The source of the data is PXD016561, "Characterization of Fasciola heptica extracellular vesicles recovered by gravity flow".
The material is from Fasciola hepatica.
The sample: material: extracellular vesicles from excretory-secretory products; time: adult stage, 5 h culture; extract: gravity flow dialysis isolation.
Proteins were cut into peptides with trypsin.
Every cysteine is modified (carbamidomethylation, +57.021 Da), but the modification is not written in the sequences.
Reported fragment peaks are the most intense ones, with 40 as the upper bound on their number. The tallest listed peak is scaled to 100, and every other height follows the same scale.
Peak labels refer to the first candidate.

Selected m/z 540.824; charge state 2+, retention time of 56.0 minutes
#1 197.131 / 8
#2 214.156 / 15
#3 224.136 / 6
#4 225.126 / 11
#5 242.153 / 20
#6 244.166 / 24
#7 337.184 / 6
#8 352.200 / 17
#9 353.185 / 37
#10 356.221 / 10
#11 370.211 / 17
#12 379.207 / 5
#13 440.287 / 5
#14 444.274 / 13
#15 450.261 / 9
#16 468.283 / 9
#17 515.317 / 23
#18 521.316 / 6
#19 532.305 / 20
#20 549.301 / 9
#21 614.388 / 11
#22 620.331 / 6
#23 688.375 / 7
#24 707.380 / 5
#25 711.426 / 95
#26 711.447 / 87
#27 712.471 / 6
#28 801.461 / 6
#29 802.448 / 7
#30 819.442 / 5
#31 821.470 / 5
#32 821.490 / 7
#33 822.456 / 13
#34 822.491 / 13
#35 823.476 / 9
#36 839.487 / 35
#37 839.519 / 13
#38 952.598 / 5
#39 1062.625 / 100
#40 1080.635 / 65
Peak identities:
214.156  a3
224.136  b3-H2O
242.153  b3
468.283  y10-NH3(2+)
532.305  prec-NH3(2+)
821.490  y9-H2O
822.456  y9-NH3
839.487  y9
952.598  y10
1080.635  prec
Putative peptide: GALLLGPPGTGK
ID confidence: toss-up
Could also be: nothing close
Observed mass: 1079.633 Da